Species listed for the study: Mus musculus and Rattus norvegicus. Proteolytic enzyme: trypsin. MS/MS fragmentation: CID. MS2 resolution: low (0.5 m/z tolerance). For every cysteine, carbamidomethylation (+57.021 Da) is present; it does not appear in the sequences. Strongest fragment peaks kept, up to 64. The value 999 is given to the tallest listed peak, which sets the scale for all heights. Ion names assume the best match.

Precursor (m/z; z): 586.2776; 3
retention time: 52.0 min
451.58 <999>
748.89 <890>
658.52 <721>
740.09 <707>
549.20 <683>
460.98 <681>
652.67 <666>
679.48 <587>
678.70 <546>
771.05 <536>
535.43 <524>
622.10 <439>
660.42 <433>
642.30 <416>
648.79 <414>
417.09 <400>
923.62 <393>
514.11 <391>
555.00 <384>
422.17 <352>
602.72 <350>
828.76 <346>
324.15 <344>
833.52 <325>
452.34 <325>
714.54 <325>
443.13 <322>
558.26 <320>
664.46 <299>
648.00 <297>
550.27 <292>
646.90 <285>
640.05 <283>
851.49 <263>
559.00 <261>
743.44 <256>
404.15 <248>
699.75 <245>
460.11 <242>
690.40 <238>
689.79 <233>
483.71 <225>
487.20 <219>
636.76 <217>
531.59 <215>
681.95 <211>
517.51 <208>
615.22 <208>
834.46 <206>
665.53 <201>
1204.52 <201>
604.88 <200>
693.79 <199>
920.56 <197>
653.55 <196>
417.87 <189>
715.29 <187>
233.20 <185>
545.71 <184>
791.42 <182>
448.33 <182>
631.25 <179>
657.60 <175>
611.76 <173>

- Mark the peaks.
  233.20 → a2
404.15 → y3-H2O
422.17 → y3
483.71 → y8++
535.43 → y4
549.20 → y9++
602.72 → b11-H2O++
611.76 → b11++
622.10 → y5
642.30 → b6-H2O
648.79 → y11++
660.42 → b6
748.89 → y13++
791.42 → b7
851.49 → y7
1204.52 → b11-H2O

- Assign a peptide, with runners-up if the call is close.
  IFTVAQMDDNSIQM[+15.9949]K
Assignment confidence: 99%